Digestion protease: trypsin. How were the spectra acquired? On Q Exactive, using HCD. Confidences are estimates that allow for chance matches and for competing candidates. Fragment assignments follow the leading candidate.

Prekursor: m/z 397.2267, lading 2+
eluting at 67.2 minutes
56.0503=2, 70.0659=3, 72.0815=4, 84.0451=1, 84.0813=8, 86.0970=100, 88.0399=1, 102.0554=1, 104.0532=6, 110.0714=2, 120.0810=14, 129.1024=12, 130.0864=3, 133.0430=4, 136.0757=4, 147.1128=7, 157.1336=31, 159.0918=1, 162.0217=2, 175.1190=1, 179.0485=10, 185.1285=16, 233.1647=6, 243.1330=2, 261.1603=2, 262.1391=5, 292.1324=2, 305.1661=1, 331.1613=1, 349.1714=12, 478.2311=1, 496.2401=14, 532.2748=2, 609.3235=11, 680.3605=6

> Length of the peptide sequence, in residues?
The peptide is 7 residues long.

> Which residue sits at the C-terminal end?
Lysine (K)

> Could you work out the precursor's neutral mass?
792.439 Da. Working: subtract the proton mass 1.00728 from the m/z, then multiply by 2.

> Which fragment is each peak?
y1 +K (147.1128), y2 +D (262.1391), y3 +S (349.1714), y4 +F (496.2401), y5 +I (609.3235), y5++ (305.1661), y6 +A (680.3605), b2 +LA (185.1285), y1-H2O (129.1024), y1-NH3 (130.0864), y3-H2O (331.1613), y4-H2O (478.2311), a2 (157.1336), internal IF-CO (233.1647), internal IF (261.1603), imm. K-NH3 (84.0813), imm. L/I (86.0970), imm. D (88.0399), imm. F (120.0810)

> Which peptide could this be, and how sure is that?
LAIFSDK, probability 99%

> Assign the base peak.
m/z 86.0970 is identified as imm. L/I, representing the immonium ion of leucine or isoleucine.

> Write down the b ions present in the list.
b2.

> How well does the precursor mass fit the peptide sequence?
The m/z should be 397.2264 in theory, so the error is +0.9 ppm.